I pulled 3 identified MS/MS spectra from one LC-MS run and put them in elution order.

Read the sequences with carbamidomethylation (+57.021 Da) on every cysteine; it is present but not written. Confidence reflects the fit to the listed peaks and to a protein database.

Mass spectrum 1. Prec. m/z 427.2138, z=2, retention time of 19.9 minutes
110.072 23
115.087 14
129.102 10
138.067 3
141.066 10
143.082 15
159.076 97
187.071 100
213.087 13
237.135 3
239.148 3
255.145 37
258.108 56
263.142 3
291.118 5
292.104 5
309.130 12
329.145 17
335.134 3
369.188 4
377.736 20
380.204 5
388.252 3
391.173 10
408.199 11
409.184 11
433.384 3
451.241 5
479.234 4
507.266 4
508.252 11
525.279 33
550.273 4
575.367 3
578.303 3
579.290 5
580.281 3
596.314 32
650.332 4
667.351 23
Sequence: DAAAVGNHV 99%
Share of listed intensity explained: 81%; Protein match: NEDD8-activating enzyme E1 regulatory subunit (NAE1, Q13564)
Peak assignments: {"255.145": "y2", "369.188": "y3", "525.279": "y5", "263.142": "y5^2+", "596.314": "y6", "667.351": "y7", "187.071": "b2", "258.108": "b3", "329.145": "b4", "237.135": "y2-H2O", "408.199": "y4-H2O", "409.184": "y4-NH3", "508.252": "y5-NH3", "579.290": "y6-NH3", "159.076": "a2", "115.087": "int AA-CO", "143.082": "int AA", "309.130": "int GNH", "110.072": "imm H"}

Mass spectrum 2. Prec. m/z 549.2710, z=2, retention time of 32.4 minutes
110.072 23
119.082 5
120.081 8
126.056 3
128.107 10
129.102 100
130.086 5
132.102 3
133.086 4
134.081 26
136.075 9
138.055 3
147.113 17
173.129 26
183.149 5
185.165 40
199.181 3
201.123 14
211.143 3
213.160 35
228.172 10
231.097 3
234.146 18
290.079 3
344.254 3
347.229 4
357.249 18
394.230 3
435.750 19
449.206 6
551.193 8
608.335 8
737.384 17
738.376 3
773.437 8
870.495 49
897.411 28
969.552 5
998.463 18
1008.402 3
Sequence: VTCENFISK 99%
Share of listed intensity explained: 48%; Protein match: Chromodomain-helicase-DNA-binding protein 6 (CHD6, Q8TD26)
Peak assignments: {"147.113": "y1", "234.146": "y2", "347.229": "y3", "608.335": "y5", "737.384": "y6", "897.411": "y7", "449.206": "y7^2+", "998.463": "y8", "201.123": "b2", "129.102": "y1-H2O", "130.086": "y1-NH3", "173.129": "a2", "551.193": "int CENF", "120.081": "imm F"}

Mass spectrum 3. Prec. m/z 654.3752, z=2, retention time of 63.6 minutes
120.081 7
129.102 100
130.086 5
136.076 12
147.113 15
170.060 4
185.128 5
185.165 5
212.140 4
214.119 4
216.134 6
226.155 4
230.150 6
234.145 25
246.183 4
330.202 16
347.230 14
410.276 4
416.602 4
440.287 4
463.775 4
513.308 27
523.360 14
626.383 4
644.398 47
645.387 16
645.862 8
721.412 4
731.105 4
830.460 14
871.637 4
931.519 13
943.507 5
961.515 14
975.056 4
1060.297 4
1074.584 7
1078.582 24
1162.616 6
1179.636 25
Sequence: KTFTWPSILSK 99%
Share of listed intensity explained: 71%; Protein match: Zinc finger protein 253 (ZNF253, O75346)
Peak assignments: {"147.113": "y1", "234.145": "y2", "347.230": "y3", "644.398": "y6", "931.519": "y8", "1078.582": "y9", "1179.636": "y10", "230.150": "b2", "961.515": "b8", "1074.584": "b9", "129.102": "y1-H2O", "130.086": "y1-NH3", "216.134": "y2-H2O", "330.202": "y3-NH3", "626.383": "y6-H2O", "1162.616": "y10-NH3", "212.140": "b2-H2O", "943.507": "b8-H2O", "645.862": "p-NH3^2+", "120.081": "imm F"}

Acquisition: Species: Homo sapiens. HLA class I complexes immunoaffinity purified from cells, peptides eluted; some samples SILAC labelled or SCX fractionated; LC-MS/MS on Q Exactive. Sample details: strain: SUP-B15; material: cells; extract: HLA class I bound peptides (immunoprecipitation); method: Q Exactive. Precursors were fragmented using HCD.